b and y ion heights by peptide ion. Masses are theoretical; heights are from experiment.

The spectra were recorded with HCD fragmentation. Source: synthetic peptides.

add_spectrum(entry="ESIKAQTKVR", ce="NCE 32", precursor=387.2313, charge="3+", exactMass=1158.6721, data=[(175.119, 53, "y(1)"), (201.645, 5, "y(3) 2+"), (274.187, 76, "y(2)"), (351.716, 30, "y(6) 2+"), (402.282, 49, "y(3)"), (415.764, 82, "y(7) 2+"), (472.306, 11, "y(8) 2+"), (493.287, 22, "b(9) 2+"), (503.330, 78, "y(4)"), (515.822, 9, "y(9) 2+"), (631.389, 42, "y(5)"), (702.426, 100, "y(6)"), (830.521, 19, "y(7)")])

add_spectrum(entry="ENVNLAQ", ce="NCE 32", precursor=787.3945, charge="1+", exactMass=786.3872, data=[(147.076, 33, "y(1)"), (218.114, 44, "y(2)"), (244.093, 100, "b(2)"), (343.161, 39, "b(3)"), (457.204, 58, "b(4)"), (570.288, 66, "b(5)"), (641.325, 30, "b(6)"), (658.352, 12, "y(6)")])

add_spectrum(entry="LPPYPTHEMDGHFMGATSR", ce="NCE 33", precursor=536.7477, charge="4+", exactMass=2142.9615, data=[(175.119, 21, "y(1)"), (211.144, 32, "b(2)"), (363.199, 7, "y(3)"), (434.236, 8, "y(4)"), (453.716, 4, "y(8) 2+"), (482.227, 19, "y(9) 2+"), (491.257, 100, "y(5)"), (492.543, 15, "y(13) 3+"), (526.226, 10, "y(14) 3+"), (539.740, 4, "y(10) 2+"), (558.577, 56, "y(15) 3+"), (605.261, 19, "y(11) 2+"), (612.931, 18, "y(16) 3+"), (622.298, 85, "y(6)"), (645.282, 15, "y(17) 3+"), (669.782, 22, "y(12) 2+"), (677.633, 12, "y(18) 3+"), (738.311, 43, "y(13) 2+"), (769.366, 60, "y(7)"), (788.835, 22, "y(14) 2+"), (837.362, 86, "y(15) 2+"), (918.893, 10, "y(16) 2+"), (963.447, 17, "y(9)"), (1078.474, 10, "y(10)"), (1209.514, 15, "y(11)"), (1338.557, 9, "y(12)")])

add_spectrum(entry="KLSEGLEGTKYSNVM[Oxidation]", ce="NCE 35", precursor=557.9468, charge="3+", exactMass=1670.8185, data=[(166.053, 100, "y(1)"), (242.186, 5, "b(2)"), (265.122, 13, "y(2)"), (329.218, 2, "b(3)"), (458.261, 2, "b(4)"), (515.282, 6, "b(5)"), (603.822, 1, "b(11) 2+"), (628.366, 7, "b(6)"), (647.338, 2, "b(12) 2+"), (704.359, 5, "b(13) 2+"), (753.894, 2, "b(14) 2+"), (757.409, 4, "b(7)"), (814.430, 1, "b(8)"), (915.478, 4, "b(9)"), (1043.573, 1, "b(10)")])

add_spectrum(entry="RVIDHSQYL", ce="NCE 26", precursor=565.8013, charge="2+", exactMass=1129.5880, data=[(132.102, 2, "y(1)"), (295.165, 21, "y(2)"), (311.177, 4, "b(5) 2+"), (354.693, 9, "b(6) 2+"), (369.261, 5, "b(3)"), (418.722, 100, "b(7) 2+"), (423.224, 4, "y(3)"), (484.288, 11, "b(4)"), (500.254, 92, "b(8) 2+"), (510.256, 3, "y(4)"), (621.347, 20, "b(5)"), (647.315, 4, "y(5)"), (708.379, 16, "b(6)"), (762.342, 2, "y(6)"), (836.437, 22, "b(7)"), (999.501, 1, "b(8)")])

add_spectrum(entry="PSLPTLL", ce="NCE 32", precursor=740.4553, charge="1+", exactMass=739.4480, data=[(185.092, 14, "b(2)"), (245.186, 24, "y(2)"), (298.176, 19, "b(3)"), (346.234, 7, "y(3)"), (395.229, 5, "b(4)"), (443.286, 100, "y(4)"), (496.277, 11, "b(5)"), (556.370, 12, "y(5)"), (609.361, 10, "b(6)")])

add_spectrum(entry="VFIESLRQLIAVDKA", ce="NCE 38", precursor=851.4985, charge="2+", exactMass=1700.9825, data=[(218.150, 87, "y(2)"), (247.144, 100, "b(2)"), (333.177, 61, "y(3)"), (360.228, 12, "b(3)"), (432.245, 20, "y(4)"), (487.277, 22, "b(8) 2+"), (489.271, 7, "b(4)"), (503.282, 25, "y(5)"), (543.819, 11, "b(9) 2+"), (576.303, 5, "b(5)"), (616.366, 6, "y(6)"), (728.430, 5, "y(13) 2+"), (801.964, 4, "y(14) 2+"), (845.488, 27, "b(7)"), (973.547, 44, "b(8)"), (1013.610, 9, "y(9)"), (1086.631, 71, "b(9)"), (1199.715, 51, "b(10)"), (1213.726, 15, "y(11)"), (1270.752, 87, "b(11)"), (1369.820, 30, "b(12)"), (1455.853, 18, "y(13)"), (1484.847, 73, "b(13)")])

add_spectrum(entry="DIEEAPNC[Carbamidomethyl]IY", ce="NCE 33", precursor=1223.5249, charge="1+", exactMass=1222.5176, data=[(182.081, 2, "y(1)"), (229.118, 23, "b(2)"), (295.165, 4, "y(2)"), (358.161, 34, "b(3)"), (455.196, 28, "y(3)"), (487.203, 37, "b(4)"), (558.241, 23, "b(5)"), (569.239, 5, "y(4)"), (655.293, 2, "b(6)"), (666.292, 100, "y(5)"), (737.329, 19, "y(6)"), (769.336, 3, "b(7)"), (929.367, 7, "b(8)"), (1042.451, 2, "b(9)")])

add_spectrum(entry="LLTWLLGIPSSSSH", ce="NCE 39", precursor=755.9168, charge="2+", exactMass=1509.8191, data=[(156.077, 36, "y(1)"), (227.175, 33, "b(2)"), (243.109, 22, "y(2)"), (328.223, 15, "b(3)"), (330.141, 13, "y(3)"), (417.173, 17, "y(4)"), (504.205, 10, "y(5)"), (514.302, 7, "b(4)"), (601.258, 100, "y(6)"), (627.386, 1, "b(5)"), (714.342, 4, "y(7)"), (771.363, 11, "y(8)"), (884.447, 8, "y(9)"), (997.531, 3, "y(10)")])

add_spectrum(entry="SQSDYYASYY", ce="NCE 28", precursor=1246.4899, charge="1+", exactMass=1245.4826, data=[(182.081, 10, "y(1)"), (216.098, 60, "b(2)"), (303.130, 17, "b(3)"), (345.145, 23, "y(2)"), (418.157, 99, "b(4)"), (432.177, 23, "y(3)"), (503.214, 9, "y(4)"), (581.220, 100, "b(5)"), (666.277, 19, "y(5)"), (744.284, 83, "b(6)"), (815.321, 72, "b(7)"), (902.353, 48, "b(8)"), (1065.416, 27, "b(9)")])

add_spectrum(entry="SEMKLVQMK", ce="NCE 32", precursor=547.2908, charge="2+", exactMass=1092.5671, data=[(147.113, 27, "y(1)"), (217.082, 87, "b(2)"), (278.153, 36, "y(2)"), (348.122, 7, "b(3)"), (373.733, 13, "y(6) 2+"), (406.212, 20, "y(3)"), (439.254, 56, "y(7) 2+"), (503.775, 9, "y(8) 2+"), (505.280, 47, "y(4)"), (589.301, 27, "b(5)"), (618.364, 100, "y(5)"), (688.370, 20, "b(6)"), (746.459, 67, "y(6)"), (816.428, 18, "b(7)"), (877.500, 71, "y(7)"), (1006.542, 7, "y(8)")])

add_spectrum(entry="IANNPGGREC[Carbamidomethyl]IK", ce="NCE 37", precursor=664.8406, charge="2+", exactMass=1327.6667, data=[(147.113, 11, "y(1)"), (185.128, 17, "b(2)"), (260.197, 3, "y(2)"), (299.171, 12, "b(3)"), (413.214, 7, "b(4)"), (420.228, 3, "y(3)"), (458.737, 37, "y(8) 2+"), (515.759, 7, "y(9) 2+"), (549.270, 3, "y(4)"), (572.780, 8, "y(10) 2+"), (608.299, 15, "y(11) 2+"), (762.393, 6, "y(6)"), (819.414, 16, "y(7)"), (916.467, 100, "y(8)"), (1030.510, 16, "y(9)"), (1069.484, 5, "b(10)"), (1144.553, 13, "y(10)"), (1182.568, 3, "b(11)"), (1215.590, 5, "y(11)")])

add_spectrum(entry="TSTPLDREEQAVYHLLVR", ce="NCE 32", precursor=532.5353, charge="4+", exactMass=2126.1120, data=[(175.119, 9, "y(1)"), (189.087, 18, "b(2)"), (274.187, 2, "y(2)"), (319.211, 16, "y(5) 2+"), (387.271, 14, "y(3)"), (400.742, 13, "y(6) 2+"), (450.277, 4, "y(7) 2+"), (485.795, 4, "y(8) 2+"), (500.355, 27, "y(4)"), (504.948, 2, "y(12) 3+"), (543.290, 8, "y(13) 3+"), (549.825, 1, "y(9) 2+"), (580.985, 18, "y(14) 3+"), (613.336, 100, "y(15) 3+"), (614.346, 18, "y(10) 2+"), (637.414, 25, "y(5)"), (647.018, 25, "y(16) 3+"), (676.029, 4, "y(17) 3+"), (756.918, 2, "y(12) 2+"), (800.478, 24, "y(6)"), (814.431, 4, "y(13) 2+"), (870.973, 6, "y(14) 2+"), (899.546, 5, "y(7)"), (919.500, 8, "y(15) 2+"), (970.583, 2, "y(8)")])